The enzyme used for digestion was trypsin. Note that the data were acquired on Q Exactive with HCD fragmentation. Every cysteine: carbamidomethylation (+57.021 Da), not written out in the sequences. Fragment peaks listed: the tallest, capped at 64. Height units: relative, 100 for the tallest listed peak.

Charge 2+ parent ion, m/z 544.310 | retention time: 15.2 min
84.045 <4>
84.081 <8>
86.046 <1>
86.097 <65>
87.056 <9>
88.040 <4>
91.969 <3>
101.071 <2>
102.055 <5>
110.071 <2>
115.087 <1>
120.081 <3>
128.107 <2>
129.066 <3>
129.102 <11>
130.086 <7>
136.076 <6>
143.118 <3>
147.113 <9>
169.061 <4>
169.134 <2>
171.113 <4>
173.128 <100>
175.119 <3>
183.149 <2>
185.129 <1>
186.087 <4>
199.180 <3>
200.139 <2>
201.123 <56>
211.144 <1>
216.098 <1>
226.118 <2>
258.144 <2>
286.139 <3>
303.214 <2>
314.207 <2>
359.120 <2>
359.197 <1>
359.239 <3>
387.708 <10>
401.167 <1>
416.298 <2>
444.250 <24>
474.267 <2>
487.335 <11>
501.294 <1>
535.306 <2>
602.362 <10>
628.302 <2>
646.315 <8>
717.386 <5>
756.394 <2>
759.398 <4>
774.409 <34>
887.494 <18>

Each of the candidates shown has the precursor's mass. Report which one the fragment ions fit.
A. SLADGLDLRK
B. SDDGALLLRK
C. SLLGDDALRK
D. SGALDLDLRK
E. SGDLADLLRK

SLLGDDALRK (C). b and y ions matched in the spectrum: 6 for A, 3 for B, 13 for C, 4 for D and 3 for E.

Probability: 0.99
Marked peaks:
ion	m/z
y1	147.11
y2	303.21
y3	416.30
y4	487.34
y5	602.36
y6	717.39
y6^2	359.20
y7	774.41
y7^2	387.71
y8	887.49
y8^2	444.25
b2	201.12
b3	314.21
y1-H2O	129.10
y1-NH3	130.09
y7-H2O	756.39
a2	173.13
parent-H2O^2	535.31
internal LG-CO	143.12
internal LG	171.11
internal AL	185.13
internal LGD	286.14
internal GDDA	359.12
internal LGDD	401.17
imm(K-NH3)	84.08
imm(L/I)	86.10
imm(D)	88.04